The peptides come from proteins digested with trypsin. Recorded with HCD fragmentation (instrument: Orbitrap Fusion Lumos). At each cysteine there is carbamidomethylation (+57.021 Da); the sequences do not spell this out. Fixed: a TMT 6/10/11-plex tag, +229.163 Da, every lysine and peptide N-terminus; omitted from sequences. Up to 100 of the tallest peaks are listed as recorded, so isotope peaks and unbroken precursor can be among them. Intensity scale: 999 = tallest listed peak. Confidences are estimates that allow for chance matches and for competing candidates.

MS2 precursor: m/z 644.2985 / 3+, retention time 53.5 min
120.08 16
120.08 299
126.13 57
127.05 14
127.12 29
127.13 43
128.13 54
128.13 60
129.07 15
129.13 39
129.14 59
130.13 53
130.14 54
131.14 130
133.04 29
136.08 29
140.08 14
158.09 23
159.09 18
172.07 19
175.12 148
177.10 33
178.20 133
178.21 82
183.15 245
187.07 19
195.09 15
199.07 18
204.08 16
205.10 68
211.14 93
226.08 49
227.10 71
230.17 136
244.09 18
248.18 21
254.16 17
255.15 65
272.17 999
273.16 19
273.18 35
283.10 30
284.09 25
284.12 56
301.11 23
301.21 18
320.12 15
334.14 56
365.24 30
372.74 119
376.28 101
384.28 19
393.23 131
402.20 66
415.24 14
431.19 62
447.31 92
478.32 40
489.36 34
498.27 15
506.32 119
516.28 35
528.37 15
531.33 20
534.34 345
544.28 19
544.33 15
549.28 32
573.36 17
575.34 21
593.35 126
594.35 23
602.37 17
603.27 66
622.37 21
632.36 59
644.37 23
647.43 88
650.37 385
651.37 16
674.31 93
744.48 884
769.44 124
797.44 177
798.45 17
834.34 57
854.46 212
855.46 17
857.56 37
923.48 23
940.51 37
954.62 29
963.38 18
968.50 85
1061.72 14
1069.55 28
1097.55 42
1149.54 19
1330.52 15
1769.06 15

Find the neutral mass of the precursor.
That works out to 1929.874 Da: (m/z − 1.00728) × 3.

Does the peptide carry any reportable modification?
No reportable modification.

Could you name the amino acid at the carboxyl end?
R, arginine.

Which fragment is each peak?
y1 at 175.12; y2 at 272.17; y5 at 603.27; y6 at 674.31; y7 at 834.34; y8 at 963.38; b1 at 393.23; b2 at 506.32; b3 at 593.35; b4 at 650.37; b5 at 797.44; b6 at 854.46; b7 at 968.50; b8 at 1097.55; y1-17 at 158.09; y2-18 at 254.16; y2-17 at 255.15; b3-18 at 575.34; b4-18 at 632.36; a1 at 365.24; a2 at 478.32; a4 at 622.37; a5 at 769.44; a7 at 940.51; a8 at 1069.55; GN internal at 172.07; GF-28 internal at 177.10; GF internal at 205.10; NE-18 internal at 226.08; NE internal at 244.09; GNE-18 internal at 283.10; GNE internal at 301.11; immonium F at 120.08; immonium C(cam) at 133.04; immonium Y at 136.08; intact tag at 230.17; tag reporter at 126.13; tag reporter at 127.12; tag reporter at 127.13; tag reporter at 128.13; tag reporter at 128.13; tag reporter at 129.13; tag reporter at 129.14; tag reporter at 130.13; tag reporter at 130.14; tag reporter at 131.14; y2 isotope at 273.18; b3 isotope at 594.35; b4 isotope at 651.37; b5 isotope at 798.45; b6 isotope at 855.46

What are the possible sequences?
* YISGFGNECASEDPR | very high

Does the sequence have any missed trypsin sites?
None present.

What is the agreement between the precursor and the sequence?
The error is +0.4 ppm relative to the theoretical m/z of 644.2983.

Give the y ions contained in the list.
y1, y2, y5, y6, y7 and y8.

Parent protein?
Homogentisate 1,2-dioxygenase (Hgd, O09173), residues 6 to 20.